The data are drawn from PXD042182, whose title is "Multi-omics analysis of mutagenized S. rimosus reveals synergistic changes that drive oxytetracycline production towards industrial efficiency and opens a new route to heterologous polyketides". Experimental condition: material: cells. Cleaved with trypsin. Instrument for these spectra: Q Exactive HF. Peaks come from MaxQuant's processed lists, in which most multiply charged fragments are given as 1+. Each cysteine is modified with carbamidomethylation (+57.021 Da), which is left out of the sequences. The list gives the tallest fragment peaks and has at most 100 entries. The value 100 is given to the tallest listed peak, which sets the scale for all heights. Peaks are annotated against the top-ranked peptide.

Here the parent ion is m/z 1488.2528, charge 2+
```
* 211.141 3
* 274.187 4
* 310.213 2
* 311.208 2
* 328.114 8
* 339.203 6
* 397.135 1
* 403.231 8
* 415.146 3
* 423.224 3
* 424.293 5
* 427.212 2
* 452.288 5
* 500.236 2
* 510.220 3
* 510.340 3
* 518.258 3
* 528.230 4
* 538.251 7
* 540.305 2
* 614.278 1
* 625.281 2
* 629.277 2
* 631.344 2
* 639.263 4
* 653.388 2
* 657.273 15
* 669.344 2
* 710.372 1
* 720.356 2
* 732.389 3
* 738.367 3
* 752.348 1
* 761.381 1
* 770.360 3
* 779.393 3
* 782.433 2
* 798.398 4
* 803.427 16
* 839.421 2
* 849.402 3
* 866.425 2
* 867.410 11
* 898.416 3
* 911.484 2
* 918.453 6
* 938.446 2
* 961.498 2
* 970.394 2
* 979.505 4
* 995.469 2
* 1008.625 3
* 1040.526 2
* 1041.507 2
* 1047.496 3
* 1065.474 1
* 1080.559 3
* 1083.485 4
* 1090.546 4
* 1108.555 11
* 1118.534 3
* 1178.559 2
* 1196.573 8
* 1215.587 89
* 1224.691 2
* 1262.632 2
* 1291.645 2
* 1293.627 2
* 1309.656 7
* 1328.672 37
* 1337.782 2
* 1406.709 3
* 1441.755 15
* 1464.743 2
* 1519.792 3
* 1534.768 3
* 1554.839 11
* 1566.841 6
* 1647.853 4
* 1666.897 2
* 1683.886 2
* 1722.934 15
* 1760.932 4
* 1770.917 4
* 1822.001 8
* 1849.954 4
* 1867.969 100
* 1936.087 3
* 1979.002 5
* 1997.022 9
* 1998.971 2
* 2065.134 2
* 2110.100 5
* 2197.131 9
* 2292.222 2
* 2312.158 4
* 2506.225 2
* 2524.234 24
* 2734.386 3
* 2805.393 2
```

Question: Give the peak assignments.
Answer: y2 at 274.187, y3 at 403.231, y4 at 518.258, y5 at 631.344, y6 at 732.389, y7 at 803.427, y8 at 918.453, y9 at 1047.496, y10 at 1118.534, y11 at 1215.587, y12 at 1328.672, y13 at 1441.755, y14 at 1554.839, y15 at 1683.886, y16 at 1770.917, y17 at 1867.969, y18 at 1997.022, y19 at 2110.100, y20 at 2197.131, y21 at 2312.158, y23 at 2524.234, y23++ at 1262.632, y25 at 2734.386, y26 at 2805.393, b4 at 339.203, b5 at 452.288, b8 at 779.393, b9 at 866.425, b10 at 979.505, b11 at 1108.555, b15 at 1534.768, b16 at 1647.853, b17 at 1760.932, y17-H2O at 1849.954, y18-H2O at 1979.002, y23-H2O at 2506.225, b8-H2O at 761.381, b10-H2O at 961.498, b11-H2O at 1090.546, a4 at 311.208, a5 at 424.293, a11 at 1080.559, int PDD at 328.114, int PDDS at 415.146, int PLPD at 423.224, int PDDSL at 528.230, int PLPDD at 538.251, int PSELI at 540.305, int PLPDDS at 625.281, int PSELIL at 653.388, int PDDSLE at 657.273

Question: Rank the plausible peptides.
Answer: LGAPLPDDSLEPSELILPAEDATLDEVR
Probability correct: 0.99

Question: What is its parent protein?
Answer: PspA-associated domain-containing protein (SRIMR7_30190, A0ABY3Z912), residues 54 to 81.